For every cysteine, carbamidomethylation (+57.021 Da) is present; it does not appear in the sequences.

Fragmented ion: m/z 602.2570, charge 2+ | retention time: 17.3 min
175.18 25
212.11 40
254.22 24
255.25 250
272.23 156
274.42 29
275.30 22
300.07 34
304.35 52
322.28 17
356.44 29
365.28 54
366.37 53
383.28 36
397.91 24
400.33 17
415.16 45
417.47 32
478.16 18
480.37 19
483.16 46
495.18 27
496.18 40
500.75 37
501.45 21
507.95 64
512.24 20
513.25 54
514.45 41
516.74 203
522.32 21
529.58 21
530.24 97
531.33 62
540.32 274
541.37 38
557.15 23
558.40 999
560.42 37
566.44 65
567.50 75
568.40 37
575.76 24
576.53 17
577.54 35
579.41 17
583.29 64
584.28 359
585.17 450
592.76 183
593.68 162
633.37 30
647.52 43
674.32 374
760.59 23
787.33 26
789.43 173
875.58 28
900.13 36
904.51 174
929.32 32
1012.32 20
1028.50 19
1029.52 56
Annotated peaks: 175.18 y1 +R, 304.35 y2 +E, 417.47 y3 +L, 577.54 y4 +C, 674.32 y5 +P, 789.43 y6 +D, 904.51 y7 +D, 516.74 y8^2+ +Q, 300.07 b3 +GNQ, 415.16 b4 +D, 530.24 b5 +D, 787.33 b7 +PC, 1029.52 b9 +LE, 512.24 b5-H2O, 513.25 b5-NH3, 272.23 a3
Top candidate: GNQDDPCLER
Match probability: 99%
Formula: C46H74N16O20S; Mass error: +0.7 ppm; Matched intensity: 28%; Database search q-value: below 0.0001; Protein match: Oxygen-dependent choline dehydrogenase like protein (HYQ45_011973, A0A8I2ZGU3); Position in protein: 413-422; Protein's organism: Verticillium longisporum; Measured neutral mass: 1202.499 Da

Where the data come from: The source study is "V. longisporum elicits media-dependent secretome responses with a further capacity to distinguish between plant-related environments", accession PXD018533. The sample under study is from Verticillium longisporum. Conditions of this sample: strain: Vl43; material: culture supernatant (exoproteome); medium: simulated xylem medium; time: 4 days in test medium after 4 days pre-culture. Digested with trypsin. Fragmentation by CID; spectra measured on LTQ Orbitrap Velos. Fragment tolerance: 0.5 m/z.